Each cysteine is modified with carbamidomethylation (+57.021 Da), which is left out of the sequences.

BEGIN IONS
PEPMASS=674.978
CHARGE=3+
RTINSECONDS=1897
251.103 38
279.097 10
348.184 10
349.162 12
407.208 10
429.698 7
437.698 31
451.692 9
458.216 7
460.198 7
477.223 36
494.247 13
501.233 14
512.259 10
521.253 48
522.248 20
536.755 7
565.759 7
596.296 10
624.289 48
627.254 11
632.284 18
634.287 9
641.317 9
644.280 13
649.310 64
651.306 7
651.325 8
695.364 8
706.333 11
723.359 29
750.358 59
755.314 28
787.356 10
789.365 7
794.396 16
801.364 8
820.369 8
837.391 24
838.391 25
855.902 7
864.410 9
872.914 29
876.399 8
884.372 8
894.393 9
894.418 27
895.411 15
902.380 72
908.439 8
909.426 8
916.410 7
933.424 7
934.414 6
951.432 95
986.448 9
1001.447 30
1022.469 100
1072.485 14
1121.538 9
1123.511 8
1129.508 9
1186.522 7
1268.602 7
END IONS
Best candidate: DYPNHQFVAGGSTQNTMR (confidence 99%)
Mods: none
Monoisotopic mass: 2021.9014 Da
Explained intensity: 76%
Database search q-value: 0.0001
Peak identities:
251.10	a2
279.10	b2
349.16	internal PNH
407.21	y3
451.69	b7++
477.22	internal PNHQ
501.23	b8++
512.26	internal HQFV
521.25	y4
624.29	internal PNHQF
627.25	b5
632.28	y5-NH3
649.31	y5
723.36	internal PNHQFV
750.36	y6
755.31	b6
820.37	y7-NH3
837.39	y7
838.39	y7 M+1
864.41	y16-NH3++
872.91	y16++
876.40	y8-H2O
884.37	b7-H2O
894.42	y8
902.38	b7
933.42	y9-H2O
934.41	y9-NH3
951.43	y9
1001.45	b8
1022.47	y10
1072.49	b9
1121.54	y11
1129.51	b10
1186.52	b11
1268.60	y12

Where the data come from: The sample originates from Adineta vaga. Sample conditions: material: whole animal soluble protein extract. The protease here was trypsin. The spectra were recorded on timsTOF Pro.